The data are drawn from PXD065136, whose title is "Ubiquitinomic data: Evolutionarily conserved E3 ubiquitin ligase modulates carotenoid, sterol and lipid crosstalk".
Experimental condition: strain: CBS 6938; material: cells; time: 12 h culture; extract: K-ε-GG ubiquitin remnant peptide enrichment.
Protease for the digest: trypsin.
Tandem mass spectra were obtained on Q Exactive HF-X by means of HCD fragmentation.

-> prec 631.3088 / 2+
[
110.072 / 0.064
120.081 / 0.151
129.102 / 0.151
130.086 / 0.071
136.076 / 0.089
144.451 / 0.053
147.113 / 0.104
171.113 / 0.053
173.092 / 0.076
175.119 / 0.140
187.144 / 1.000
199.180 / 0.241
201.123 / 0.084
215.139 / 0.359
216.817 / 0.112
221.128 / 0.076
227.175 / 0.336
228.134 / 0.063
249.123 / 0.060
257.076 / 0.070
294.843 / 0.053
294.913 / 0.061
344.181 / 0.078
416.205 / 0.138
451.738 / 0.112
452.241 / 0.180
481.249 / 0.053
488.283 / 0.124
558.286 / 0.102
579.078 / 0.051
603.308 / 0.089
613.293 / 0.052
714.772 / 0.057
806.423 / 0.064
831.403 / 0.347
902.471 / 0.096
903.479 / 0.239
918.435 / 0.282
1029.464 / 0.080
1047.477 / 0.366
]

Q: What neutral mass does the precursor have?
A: The m/z less the proton mass (1.00728), all multiplied by 2, is 1260.603 Da.

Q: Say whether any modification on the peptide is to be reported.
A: No modifications to list.

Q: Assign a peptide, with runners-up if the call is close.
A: TLESPMDLAER
Match confidence: near certain

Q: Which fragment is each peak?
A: {"175.119": "y1", "187.144": "a2", "215.139": "b2", "344.181": "b3", "416.205": "y7²⁺", "488.283": "y4", "603.308": "y5", "831.403": "y7", "918.435": "y8", "1029.464": "y9-H2O", "1047.477": "y9"}

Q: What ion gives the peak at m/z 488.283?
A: Assignment for m/z 488.283: y4, i.e. the last 4 residues (LAER), charge 1+.

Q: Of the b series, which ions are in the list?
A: b2 and b3.

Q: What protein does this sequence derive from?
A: Acetyl-CoA transporter (A0A0F7SEB8), residues 108 to 118.

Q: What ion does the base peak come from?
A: At m/z 187.144 the ion is a2, which denotes the first 2 residues (TL), charge 1+, minus CO.